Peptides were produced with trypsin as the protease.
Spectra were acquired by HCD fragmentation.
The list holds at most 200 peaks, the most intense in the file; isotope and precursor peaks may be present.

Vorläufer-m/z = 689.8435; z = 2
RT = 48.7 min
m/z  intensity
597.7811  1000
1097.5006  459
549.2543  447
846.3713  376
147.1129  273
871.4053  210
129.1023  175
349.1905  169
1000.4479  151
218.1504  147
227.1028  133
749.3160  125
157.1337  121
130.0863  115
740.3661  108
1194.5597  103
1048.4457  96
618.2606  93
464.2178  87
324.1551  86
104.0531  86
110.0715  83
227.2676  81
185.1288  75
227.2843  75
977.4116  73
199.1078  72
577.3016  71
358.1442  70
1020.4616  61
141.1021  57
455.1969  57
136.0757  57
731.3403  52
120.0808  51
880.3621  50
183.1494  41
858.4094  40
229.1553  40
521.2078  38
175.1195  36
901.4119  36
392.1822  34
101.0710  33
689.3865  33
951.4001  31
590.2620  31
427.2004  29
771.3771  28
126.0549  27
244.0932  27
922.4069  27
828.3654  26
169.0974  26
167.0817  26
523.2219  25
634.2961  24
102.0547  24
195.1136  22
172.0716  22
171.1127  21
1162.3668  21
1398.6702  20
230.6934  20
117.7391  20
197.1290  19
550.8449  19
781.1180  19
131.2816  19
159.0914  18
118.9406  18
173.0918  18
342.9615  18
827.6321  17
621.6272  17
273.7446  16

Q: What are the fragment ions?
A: 147.1129 y1 +K, 218.1504 y2 +A, 349.1905 y3 +M, 464.2178 y4 +D, 577.3016 y5 +I, 740.3661 y6 +Y, 871.4053 y7 +M, 1000.4479 y8 +E, 1097.5006 y9 +P, 549.2543 y9^2+, 1194.5597 y10 +P, 597.7811 y10^2+, 185.1288 b2 +IA, 129.1023 y1-18, 130.0863 y1-17, 427.2004 y7-18^2+, 157.1337 a2, 141.1021 int AP-28, 169.0974 int AP, 195.1136 int PP, 199.1078 int PE-28, 227.1028 int PE, 324.1551 int PPE, 358.1442 int PEM, 392.1822 int YID, 455.1969 int PPEM, 521.2078 int PEMY, 523.2219 int MYID, 618.2606 int PPEMY, 731.3403 int PPEMYI, 749.3160 int PEMYID, 102.0547 immonium E, 104.0531 immonium M, 136.0757 immonium Y

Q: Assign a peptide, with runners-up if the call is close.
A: IAPPEMYIDMAK
Estimated confidence: 99%

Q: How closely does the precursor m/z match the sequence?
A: The computed m/z is 689.8409; the error is therefore +3.8 ppm.

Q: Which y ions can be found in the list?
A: y1, y2, y3, y4, y5, y6, y7, y8, y9 and y10.